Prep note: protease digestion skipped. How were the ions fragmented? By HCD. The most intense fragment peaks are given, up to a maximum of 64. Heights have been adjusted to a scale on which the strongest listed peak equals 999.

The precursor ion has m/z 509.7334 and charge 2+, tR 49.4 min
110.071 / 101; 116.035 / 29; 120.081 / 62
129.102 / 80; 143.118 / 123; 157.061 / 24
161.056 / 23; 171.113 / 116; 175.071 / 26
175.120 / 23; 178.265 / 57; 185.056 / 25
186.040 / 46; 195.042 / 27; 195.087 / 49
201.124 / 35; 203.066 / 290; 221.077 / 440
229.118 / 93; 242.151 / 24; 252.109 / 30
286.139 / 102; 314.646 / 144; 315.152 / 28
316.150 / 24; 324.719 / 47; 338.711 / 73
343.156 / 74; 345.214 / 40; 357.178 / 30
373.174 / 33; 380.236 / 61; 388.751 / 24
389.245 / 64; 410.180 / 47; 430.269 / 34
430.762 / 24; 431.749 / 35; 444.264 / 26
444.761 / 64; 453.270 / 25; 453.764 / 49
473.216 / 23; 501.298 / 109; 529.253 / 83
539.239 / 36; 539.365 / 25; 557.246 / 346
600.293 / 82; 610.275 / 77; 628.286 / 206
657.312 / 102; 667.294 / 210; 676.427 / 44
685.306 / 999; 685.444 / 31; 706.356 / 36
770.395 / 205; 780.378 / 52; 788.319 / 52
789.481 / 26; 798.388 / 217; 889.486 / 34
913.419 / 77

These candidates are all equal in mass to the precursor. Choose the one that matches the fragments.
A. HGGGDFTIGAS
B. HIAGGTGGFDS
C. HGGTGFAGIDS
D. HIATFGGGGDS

Candidate C, HGGTGFAGIDS. For the b and y ions, the match counts are 3 for A, 3 for B, 11 for C and 3 for D.

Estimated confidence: confident, 99%
Labelled peaks: y2 +DS (221.077) | b2 +HG (195.087) | b3 +G (252.109) | b5 +TG (410.180) | b6 +F (557.246) | b7 +A (628.286) | b7^2 (314.646) | b8 +G (685.306) | b8^2 (343.156) | b9 +I (798.388) | b10 +D (913.419) | y2-H2O (203.066) | y3-H2O (316.150) | y4-H2O (373.174) | b6-H2O (539.239) | b7-H2O (610.275) | b8-H2O (667.294) | b9-H2O (780.378) | a6 (529.253) | a7 (600.293) | a8 (657.312) | a9 (770.395) | internal-GI-CO (143.118) | internal-GI (171.113) | internal-ID-CO (201.124) | internal-ID (229.118) | internal-AGI (242.151) | internal-GID (286.139) | internal-AGID (357.178) | imm. H (110.071) | imm. F (120.081)